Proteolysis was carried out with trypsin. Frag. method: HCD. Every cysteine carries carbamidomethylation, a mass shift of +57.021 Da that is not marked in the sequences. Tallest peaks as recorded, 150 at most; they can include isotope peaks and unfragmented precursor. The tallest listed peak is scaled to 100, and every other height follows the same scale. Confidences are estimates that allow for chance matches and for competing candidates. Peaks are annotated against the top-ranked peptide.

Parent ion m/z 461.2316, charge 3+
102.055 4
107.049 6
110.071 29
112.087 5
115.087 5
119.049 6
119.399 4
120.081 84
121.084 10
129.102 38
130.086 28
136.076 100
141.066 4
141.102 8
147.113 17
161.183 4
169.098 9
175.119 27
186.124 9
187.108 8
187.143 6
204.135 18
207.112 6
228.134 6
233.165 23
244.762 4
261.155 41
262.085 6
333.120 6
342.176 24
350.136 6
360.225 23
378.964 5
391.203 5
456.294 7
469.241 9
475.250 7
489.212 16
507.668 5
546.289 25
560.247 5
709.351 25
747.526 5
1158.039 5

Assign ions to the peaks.
147.113 (y1); 204.135 (y2); 261.155 (y3); 360.225 (y4); 475.250 (y5); 546.289 (y6); 709.351 (y7); 228.134 (b2); 342.176 (b3); 489.212 (b4); 560.247 (b5); 129.102 (y1-18); 130.086 (y1-17); 186.124 (y2-18); 187.108 (y2-17); 262.085 (internal NM[Oxidation]); 333.120 (internal NM[Oxidation]A); 350.136 (internal YAD); 136.076 (imm(Y))

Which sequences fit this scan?
VQNM[Oxidation]ALYADVGGK (prob. 99%)

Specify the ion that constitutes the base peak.
m/z 136.076 is assigned as imm(Y), that is, the immonium ion of tyrosine.

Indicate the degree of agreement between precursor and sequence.
The calculated value is m/z 461.2309, and the resulting error is +1.6 ppm.

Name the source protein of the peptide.
Translocon-associated protein subunit delta (SSR4, P51571), residues 61 to 73.

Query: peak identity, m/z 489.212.
That's b4 at m/z 489.212, in other words the first 4 residues (VQNM), charge 1+.